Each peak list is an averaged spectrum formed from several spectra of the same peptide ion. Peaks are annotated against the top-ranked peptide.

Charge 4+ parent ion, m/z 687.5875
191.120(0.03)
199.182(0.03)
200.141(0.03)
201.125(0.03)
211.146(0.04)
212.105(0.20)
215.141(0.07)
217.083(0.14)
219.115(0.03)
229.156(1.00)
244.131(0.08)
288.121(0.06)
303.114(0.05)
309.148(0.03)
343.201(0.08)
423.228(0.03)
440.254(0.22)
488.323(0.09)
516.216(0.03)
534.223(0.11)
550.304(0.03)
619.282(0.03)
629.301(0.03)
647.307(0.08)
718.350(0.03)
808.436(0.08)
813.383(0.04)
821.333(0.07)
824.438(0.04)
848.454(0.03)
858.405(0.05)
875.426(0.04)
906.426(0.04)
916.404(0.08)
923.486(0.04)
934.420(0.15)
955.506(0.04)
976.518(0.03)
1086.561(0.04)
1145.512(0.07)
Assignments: 488.323 = y4; 848.454 = y15²⁺; 303.114 = b3 +GMN; 718.350 = b7-NH3
Proposed peptide: GMNLVGYDAMAIGNHEFDNPLTVLR
Probability: 60%
Other candidates: none

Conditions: Sample origin: Escherichia coli. Dissociation method: HCD.